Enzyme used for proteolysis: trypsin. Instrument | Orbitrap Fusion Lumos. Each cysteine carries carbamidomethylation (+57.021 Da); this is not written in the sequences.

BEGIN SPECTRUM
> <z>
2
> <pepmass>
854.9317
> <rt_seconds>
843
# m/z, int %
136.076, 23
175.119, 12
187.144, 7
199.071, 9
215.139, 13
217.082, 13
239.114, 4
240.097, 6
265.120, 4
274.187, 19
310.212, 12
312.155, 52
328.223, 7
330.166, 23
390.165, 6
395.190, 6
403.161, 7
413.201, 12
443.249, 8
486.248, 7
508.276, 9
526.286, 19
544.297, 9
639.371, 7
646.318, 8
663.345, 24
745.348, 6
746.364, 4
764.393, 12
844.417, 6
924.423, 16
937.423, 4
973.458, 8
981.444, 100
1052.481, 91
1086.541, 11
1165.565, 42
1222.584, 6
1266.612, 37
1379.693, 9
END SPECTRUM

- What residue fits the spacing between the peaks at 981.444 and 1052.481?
  The gap is 71.037, which matches alanine (A), residue mass 71.037.

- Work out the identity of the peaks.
  Y immonium = 136.076, y1 = 175.119, int TL-CO = 187.144, b2-H2O = 199.071, int TL = 215.139, b2 = 217.082, y2 = 274.187, int TLL-H2O = 310.212, b3-H2O = 312.155, int TLL = 328.223, b3 = 330.166, int PYE = 390.165, b4 = 443.249, b5-H2O = 526.286, b5 = 544.297, b6-H2O = 639.371, y5-NH3 = 646.318, y5 = 663.345, y6 = 764.393, y7 = 924.423, y8 = 981.444, y9 = 1052.481, y10 = 1165.565, y11 = 1266.612, y12 = 1379.693

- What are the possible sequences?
  * DTLLTLAGCTPYEVR, probability 99%

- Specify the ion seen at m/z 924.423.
  The peak at m/z 924.423 is the ion y7, which here means the last 7 residues (CTPYEVR), charge 1+.